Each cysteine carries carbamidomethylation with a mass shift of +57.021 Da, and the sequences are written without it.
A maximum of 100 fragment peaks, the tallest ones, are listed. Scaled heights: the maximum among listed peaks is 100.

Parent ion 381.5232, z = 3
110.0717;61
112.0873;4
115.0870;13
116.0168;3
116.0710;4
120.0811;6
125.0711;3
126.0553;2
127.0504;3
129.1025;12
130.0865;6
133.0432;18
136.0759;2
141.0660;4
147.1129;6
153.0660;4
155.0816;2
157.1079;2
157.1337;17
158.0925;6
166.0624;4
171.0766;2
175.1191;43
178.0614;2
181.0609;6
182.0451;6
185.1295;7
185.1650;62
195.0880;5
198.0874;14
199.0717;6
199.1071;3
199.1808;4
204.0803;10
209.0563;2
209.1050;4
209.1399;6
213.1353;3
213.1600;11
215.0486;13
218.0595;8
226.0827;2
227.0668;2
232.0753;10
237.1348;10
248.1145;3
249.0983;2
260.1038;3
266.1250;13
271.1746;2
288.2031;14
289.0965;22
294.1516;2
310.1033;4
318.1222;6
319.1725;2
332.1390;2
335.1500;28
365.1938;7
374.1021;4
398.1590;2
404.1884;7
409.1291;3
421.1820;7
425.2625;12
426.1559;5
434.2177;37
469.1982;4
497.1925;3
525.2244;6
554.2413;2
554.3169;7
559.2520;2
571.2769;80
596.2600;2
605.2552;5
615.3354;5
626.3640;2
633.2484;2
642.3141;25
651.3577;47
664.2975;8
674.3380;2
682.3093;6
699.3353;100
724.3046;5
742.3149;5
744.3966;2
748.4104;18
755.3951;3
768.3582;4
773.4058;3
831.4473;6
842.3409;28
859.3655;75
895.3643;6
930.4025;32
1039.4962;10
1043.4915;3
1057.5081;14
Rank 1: VLACGAHVCR (0.99)
Monoisotopic mass: 1141.5485 Da
Intensity explained: 66%
Bonds covered: 9 of 9
Fragment assignments: H immonium = 110.0717; R-NH3 immonium = 112.0873; C(cam) immonium = 133.0432; y1-H2O = 157.1079; int(LA-CO) = 157.1337; y1-NH3 = 158.0925; y1 = 175.1191; int(LA) = 185.1295; a2 = 185.1650; int(AC-CO) = 204.0803; int(AH) = 209.1050; int(HV-CO) = 209.1399; b2 = 213.1600; int(CG) = 218.0595; int(AC) = 232.0753; int(HV) = 237.1348; int(GAH) = 266.1250; int(ACG) = 289.0965; y2-NH3 = 318.1222; y2 = 335.1500; int(GAHV) = 365.1938; int(CGAH) = 426.1559; y3 = 434.2177; y4 = 571.2769; y5 = 642.3141; y6-NH3 = 682.3093; y6 = 699.3353; y7-NH3 = 842.3409; y7 = 859.3655; y8 = 930.4025; y9 = 1043.4915

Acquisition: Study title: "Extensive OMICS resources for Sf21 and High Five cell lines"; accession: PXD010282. The study covers Spodoptera frugiperda and Trichoplusia ni. Sample conditions: strain: Sf21; material: cells; extract: tryptic peptides, high pH reversed-phase prefractionated; method: MaxQuant Andromeda peak list, HCD FTMS. Digestion of the proteins employed trypsin. Where isotope peaks gave a fragment's charge, it was converted to its singly charged m/z.